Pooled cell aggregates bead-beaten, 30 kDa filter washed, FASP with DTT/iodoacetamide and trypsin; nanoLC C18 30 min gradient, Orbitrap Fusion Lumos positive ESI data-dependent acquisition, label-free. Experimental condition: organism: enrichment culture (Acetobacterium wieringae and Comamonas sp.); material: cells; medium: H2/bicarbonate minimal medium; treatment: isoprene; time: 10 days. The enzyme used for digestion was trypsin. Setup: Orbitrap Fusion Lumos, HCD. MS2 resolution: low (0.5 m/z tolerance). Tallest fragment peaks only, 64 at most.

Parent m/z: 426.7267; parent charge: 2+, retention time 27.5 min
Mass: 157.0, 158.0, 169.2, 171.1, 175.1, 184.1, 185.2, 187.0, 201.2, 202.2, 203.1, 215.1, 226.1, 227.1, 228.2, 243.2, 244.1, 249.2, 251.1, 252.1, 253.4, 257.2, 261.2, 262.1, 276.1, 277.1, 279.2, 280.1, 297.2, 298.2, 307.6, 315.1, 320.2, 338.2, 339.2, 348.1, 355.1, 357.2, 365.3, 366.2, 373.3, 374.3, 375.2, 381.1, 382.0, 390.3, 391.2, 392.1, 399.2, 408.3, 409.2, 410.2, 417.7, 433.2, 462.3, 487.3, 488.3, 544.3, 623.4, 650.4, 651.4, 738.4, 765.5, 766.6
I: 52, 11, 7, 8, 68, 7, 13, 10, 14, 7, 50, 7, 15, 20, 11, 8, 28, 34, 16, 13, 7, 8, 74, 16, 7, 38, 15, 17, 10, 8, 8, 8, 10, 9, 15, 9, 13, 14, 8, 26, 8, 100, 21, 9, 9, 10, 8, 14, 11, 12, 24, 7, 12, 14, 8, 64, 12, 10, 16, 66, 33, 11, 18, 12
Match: SDYILNK
ID confidence: secure
Calculated mass: 851.4389 Da
Mass error: -0.0 ppm
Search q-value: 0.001
Precursor neutral mass: 851.439 Da
Peak labels: y3 (374.3); y2 (261.2); a2 (175.1); y5 (650.4); y4 (487.3); b2 (203.1); y5 iso1 (651.4); y2-NH3 or y4^2 (244.1); b3 (366.2); y3 iso1 (375.2); y6 (765.5); b2-H2O (185.2); precursor-H2O^2 (417.7); y4 iso1 (488.3); a3 (338.2); b3-H2O (348.1); y2-H2O (243.2)